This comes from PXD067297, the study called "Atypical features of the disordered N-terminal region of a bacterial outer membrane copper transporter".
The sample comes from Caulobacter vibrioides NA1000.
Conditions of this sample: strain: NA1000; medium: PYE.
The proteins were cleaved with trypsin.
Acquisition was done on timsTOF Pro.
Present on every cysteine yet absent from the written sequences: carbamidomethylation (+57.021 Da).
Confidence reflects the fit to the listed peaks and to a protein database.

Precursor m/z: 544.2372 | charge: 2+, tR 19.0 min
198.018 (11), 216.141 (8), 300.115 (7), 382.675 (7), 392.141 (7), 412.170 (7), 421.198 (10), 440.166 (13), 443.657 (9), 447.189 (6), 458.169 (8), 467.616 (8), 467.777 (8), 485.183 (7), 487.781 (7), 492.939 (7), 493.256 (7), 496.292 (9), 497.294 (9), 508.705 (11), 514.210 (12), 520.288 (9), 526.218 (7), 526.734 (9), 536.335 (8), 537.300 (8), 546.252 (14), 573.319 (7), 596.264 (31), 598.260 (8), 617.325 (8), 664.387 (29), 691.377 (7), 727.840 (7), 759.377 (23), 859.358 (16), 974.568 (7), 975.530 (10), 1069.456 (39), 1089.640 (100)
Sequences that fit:
#1 QTDFEYER - tentative
Assignments: y4 (596.264)